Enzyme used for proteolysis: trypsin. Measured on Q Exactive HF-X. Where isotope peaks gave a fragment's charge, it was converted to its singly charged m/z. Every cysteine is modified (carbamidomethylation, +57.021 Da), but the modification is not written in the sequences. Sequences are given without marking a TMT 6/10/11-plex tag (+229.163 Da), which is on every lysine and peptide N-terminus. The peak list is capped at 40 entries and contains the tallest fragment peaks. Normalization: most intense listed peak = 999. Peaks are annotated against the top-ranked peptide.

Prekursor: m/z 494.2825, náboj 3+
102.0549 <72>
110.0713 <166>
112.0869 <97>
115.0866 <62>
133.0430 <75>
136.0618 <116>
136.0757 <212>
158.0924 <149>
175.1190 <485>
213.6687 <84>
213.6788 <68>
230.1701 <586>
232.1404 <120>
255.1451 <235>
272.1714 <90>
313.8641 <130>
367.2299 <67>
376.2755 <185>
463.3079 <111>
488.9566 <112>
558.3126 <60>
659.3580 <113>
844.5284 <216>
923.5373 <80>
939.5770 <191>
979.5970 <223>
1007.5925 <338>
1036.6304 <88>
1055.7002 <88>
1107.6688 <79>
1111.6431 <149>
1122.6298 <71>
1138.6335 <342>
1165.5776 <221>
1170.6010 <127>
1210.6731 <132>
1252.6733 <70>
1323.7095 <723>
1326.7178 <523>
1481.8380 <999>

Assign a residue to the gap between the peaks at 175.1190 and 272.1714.
The difference is 97.0524, which corresponds to proline (P), residue mass 97.0528.

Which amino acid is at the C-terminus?
R, that is, arginine.

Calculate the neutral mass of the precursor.
The calculation (m/z − 1.00728) × 3 returns 1479.826 Da.

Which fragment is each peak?
175.1190 y1, 272.1714 y2, 1122.6298 y7, 844.5284 b3, 1007.5925 b4, 1138.6335 b5, 158.0924 y1-NH3, 255.1451 y2-NH3, 979.5970 a4, 102.0549 immonium E, 112.0869 immonium R-NH3, 136.0757 immonium Y, 230.1701 whole tag

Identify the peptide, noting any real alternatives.
  EKQYMAPR, 0.99

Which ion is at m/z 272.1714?
The annotation at m/z 272.1714 is y2, which stands for the last 2 residues (PR), charge 1+.

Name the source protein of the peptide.
Importin-7 (IPO7, O95373), residues 313 to 320.